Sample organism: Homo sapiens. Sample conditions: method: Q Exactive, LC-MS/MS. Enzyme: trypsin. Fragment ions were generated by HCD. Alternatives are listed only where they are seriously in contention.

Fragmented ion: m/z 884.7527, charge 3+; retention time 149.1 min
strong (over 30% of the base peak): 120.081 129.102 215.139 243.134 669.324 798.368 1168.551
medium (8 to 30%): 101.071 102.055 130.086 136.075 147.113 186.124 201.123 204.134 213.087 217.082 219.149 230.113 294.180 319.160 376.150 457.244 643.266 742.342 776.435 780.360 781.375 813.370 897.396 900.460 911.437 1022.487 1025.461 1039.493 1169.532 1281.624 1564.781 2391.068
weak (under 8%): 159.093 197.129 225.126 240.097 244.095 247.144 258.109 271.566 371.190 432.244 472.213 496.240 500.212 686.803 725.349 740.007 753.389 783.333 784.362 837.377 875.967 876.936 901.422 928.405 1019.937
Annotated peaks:
147.11 → y1+
294.18 → y2+
457.24 → y3+
669.32 → y5+
798.37 → y6+
911.44 → y7+
1039.49 → y8+
1168.55 → y9+
1281.62 → y10+
243.13 → b2+
643.27 → b7+
742.34 → b8+
813.37 → b9+
129.10 → y1-H2O+
130.09 → y1-NH3+
780.36 → y6-H2O+
1022.49 → y8-NH3+
225.13 → b2-H2O+
897.40 → b10-NH3+
1025.46 → b11-NH3+
215.14 → a2+
201.12 → internal SL
213.09 → internal PD
230.11 → internal TQ
240.10 → internal EQ-H2O
258.11 → internal EQ
371.19 → internal LEQ
376.15 → internal PDY
472.21 → internal TQQN
101.07 → imm. Q
102.06 → imm. E
120.08 → imm. F
136.08 → imm. Y
Suggested sequence: IEGGN(deam)GNVATQQNSLEQLEPDYFK (prob. 0.85); else IEGGNGN(deam)VATQQNSLEQLEPDYFK (prob. 0.15)
Modifications: deamidation on N5 | Precursor error: +0.4 ppm | Share of listed intensity explained: 71% | Species: Homo sapiens | Precursor neutral mass: 2651.236 Da | Stretches of unproven order: I1-E2, G3-N7, T10-S14, P20-D21